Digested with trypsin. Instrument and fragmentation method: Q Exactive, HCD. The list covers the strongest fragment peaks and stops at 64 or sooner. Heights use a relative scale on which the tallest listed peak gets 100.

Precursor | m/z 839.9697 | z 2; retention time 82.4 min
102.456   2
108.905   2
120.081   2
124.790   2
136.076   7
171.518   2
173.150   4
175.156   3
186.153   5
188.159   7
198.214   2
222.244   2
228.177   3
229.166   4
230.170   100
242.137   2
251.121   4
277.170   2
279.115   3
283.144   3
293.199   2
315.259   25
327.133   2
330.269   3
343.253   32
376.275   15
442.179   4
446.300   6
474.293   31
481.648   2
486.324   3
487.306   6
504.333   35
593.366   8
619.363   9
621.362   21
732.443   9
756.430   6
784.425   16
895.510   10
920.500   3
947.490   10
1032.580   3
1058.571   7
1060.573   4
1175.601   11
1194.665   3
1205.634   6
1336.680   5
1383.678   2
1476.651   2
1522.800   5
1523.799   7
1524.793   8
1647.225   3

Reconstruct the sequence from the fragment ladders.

Since the precursor at m/z 839.9697 has charge 2+, its neutral mass is 1677.925 Da.

y fragments, read from the C-terminus, starting with one water and one proton (19.018):
y1 376.275: +357.257 = K(+229.16)
y2 504.333: +128.058 = Q
y3 619.363: +115.030 = D
y4 732.443: +113.080 = L/I
y5 895.510: +163.067 = Y
y6 1058.571: +163.061 = Y
y7 1205.634: +147.063 = F
y8 1336.680: +131.046 = M
MH+ minus the last y ion: 342.25 = L/I with the terminal +229.16

For the b series, read from the N-terminus and start from a proton (1.007):
b1 343.253: +342.246 = L/I with the terminal +229.16
b2 474.293: +131.040 = M
b3 621.362: +147.069 = F
b4 784.425: +163.063 = Y
b5 947.490: +163.065 = Y
b6 1060.573: +113.083 = L/I
b7 1175.601: +115.028 = D
The whole peptide (MH+ - H2O) lies 485.32 above the last b ion, matching possibly K(+229.16) + Q

The matched peptide is (tmt)-IMFYYLDQK(tmt), calculated mass 1677.921 Da. Caveat: nothing in these steps tells L from I.

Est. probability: 99%
Fragment ions: {"F immonium": 120.08, "Y immonium": 136.08, "whole tag": 230.17, "internal-MF-CO": 251.12, "internal-MF": 279.12, "a(1)": 315.26, "internal-YY": 327.13, "b(1)": 343.25, "y(1)": 376.28, "internal-MFY": 442.18, "a(2)": 446.30, "b(2)": 474.29, "y(2)-H2O": 486.32, "y(2)-NH3": 487.31, "y(2)": 504.33, "a(3)": 593.37, "y(3)": 619.36, "b(3)": 621.36, "y(4)": 732.44, "a(4)": 756.43, "b(4)": 784.43, "y(5)": 895.51, "b(5)": 947.49, "a(6)": 1032.58, "y(6)": 1058.57, "b(6)": 1060.57, "b(7)": 1175.60, "y(7)": 1205.63, "y(8)": 1336.68}